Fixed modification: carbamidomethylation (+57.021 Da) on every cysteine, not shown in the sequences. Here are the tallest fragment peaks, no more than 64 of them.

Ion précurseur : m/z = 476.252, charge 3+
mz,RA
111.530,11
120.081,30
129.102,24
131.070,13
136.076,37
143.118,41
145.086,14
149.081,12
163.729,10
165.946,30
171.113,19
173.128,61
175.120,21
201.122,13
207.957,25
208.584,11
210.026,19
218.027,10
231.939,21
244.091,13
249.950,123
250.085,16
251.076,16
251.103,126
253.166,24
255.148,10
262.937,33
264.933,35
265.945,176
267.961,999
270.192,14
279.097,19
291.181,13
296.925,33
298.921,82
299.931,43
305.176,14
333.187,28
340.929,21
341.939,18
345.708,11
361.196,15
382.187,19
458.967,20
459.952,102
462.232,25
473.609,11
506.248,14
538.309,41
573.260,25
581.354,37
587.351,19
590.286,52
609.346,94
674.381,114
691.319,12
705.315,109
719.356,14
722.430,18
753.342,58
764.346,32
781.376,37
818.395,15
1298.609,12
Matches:
#1 IRPGNALDQESAR (prob. 99%)
PTMs: none; Molecular formula: C58H99N21O21; Matched intensity: 16%; Bond coverage: 8 of 12; Protein match: Exosome complex exonuclease RRP44 (DIS3, Q9Y2L1)
Peaks accounted for: 175.120 [y1]; 253.166 [b2-NH3]; 270.192 [b2]; 305.176 [b6++]; 333.187 [y3]; 462.232 [y4]; 538.309 [b5]; 573.260 [y5-NH3]; 581.354 [a6]; 590.286 [y5]; 609.346 [b6]; 705.315 [y6]; 722.430 [b7]; 818.395 [y7]

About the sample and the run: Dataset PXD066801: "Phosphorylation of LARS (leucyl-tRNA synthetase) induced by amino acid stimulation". The biological source of the sample is Homo sapiens. Conditions of this sample: strain: HEK293T; material: cells; genotype: overexpression of FLAG-tagged LARS; extract: anti-FLAG affinity purification, in-gel digest of LARS band. Protease for the digest: trypsin. Which instrument? Orbitrap Eclipse.